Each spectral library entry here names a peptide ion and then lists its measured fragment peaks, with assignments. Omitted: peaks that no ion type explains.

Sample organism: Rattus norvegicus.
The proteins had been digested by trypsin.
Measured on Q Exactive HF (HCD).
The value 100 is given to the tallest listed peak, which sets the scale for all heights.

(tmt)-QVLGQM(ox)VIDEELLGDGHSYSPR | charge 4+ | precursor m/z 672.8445
101.071	18	Imm-Q
110.072	58	Imm-H
136.076	50	Imm-Y
175.119	27	y1
230.171	81	whole tag
272.171	18	y2
358.230	27	b1
359.207	31	y3
374.119	44	internal DEE
457.298	67	b2
487.204	40	internal IDEE
544.766	22	y10++
570.384	82	b3
601.301	19	y11++
609.301	32	y5
627.409	36	b4
755.464	93	b5
803.380	48	y7
884.495	58	b6-H2O
885.487	26	b6-NH3
902.502	41	b6
975.428	100	y9
1088.514	49	y10
Reliability: confident

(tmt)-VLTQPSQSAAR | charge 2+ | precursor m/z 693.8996
112.088	9	Imm-R-NH3
158.093	10	y1-NH3
175.119	61	y1
229.130	14	y2-NH3
230.171	100	whole tag
295.140	7	internal QPS-H2O
301.244	46	a1
313.152	6	internal QPS
329.238	96	b1
404.223	6	y4
413.710	8	y8-H2O++
442.325	49	b2
543.374	28	b3
619.327	7	y6
643.434	7	a4
653.419	12	b4-H2O
671.431	70	b4
684.896	30	precursor-H2O++
699.348	10	y7-NH3
716.372	71	y7
826.426	7	y8-H2O
844.428	23	y8
855.510	8	b6
945.478	50	y9
983.568	7	b7
1058.561	91	y10
1141.647	6	b9
1212.663	13	b10
Reliability: confident

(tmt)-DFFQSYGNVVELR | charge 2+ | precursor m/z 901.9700
101.072	16	Imm-Q
102.056	12	Imm-E
120.081	52	Imm-F
136.076	46	Imm-Y
175.119	52	y1
230.171	100	whole tag
288.203	36	y2
345.196	28	b1
466.744	45	y8-NH3++
492.265	15	b2
767.404	21	b4
786.460	12	y7
892.962	14	precursor-H2O++
893.461	26	precursor-NH3++
932.482	36	y8-NH3
1036.540	12	y9
1164.608	12	y10
Reliability: confident

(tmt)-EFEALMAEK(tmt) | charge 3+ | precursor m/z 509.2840
102.056	9	Imm-E
104.053	54	Imm-M
120.081	11	Imm-F
173.092	5	internal EA-CO
175.090	9	internal MA-CO
201.087	3	internal EA
203.085	5	internal MA
230.170	32	whole tag
244.157	4	y2-H2O++
359.210	6	b1
376.276	96	y1
487.311	7	y2-H2O
505.319	59	y2
576.356	77	y3
607.329	5	a3
635.325	43	b3
678.369	8	a4
706.363	100	b4
791.451	8	a5
819.446	63	b5
950.487	5	b6
Reliability: confident

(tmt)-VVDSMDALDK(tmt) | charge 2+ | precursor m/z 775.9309
230.171	77	whole tag
301.244	16	a1
329.239	35	b1
376.276	100	y1
428.308	15	b2
491.305	9	y2
543.335	42	b3
604.383	6	y3
630.367	7	b4
675.428	30	y4
761.408	6	b5
766.928	10	precursor-H2O++
790.454	7	y5
876.433	27	b6
947.480	6	b7
1008.526	25	y7
1060.563	6	b8
1175.586	24	b9
1222.621	16	y9
Reliability: confident

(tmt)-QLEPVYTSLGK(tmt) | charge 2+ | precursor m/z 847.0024
230.171	41	whole tag
330.235	10	a1
358.228	49	b1
376.276	17	y1
433.298	21	y2
443.320	7	a2
471.313	32	b2
546.384	7	y3
572.362	12	a3
600.356	100	b3
633.415	14	y4
697.409	3	b4
734.462	17	y5
768.479	5	a5
796.484	12	b5
838.004	9	precursor-H2O++
838.494	13	precursor-NH3++
897.526	15	y6
959.541	8	b6
996.597	3	y7
1060.589	6	b7
1075.633	2	y8-H2O
1093.648	71	y8
1129.605	2	b8-H2O
1147.622	3	b8
1148.627	3	b8 isotope
1204.689	3	y9-H2O
1222.689	14	y9
1260.697	3	b9
1317.727	3	b10
1335.775	16	y10
Reliability: confident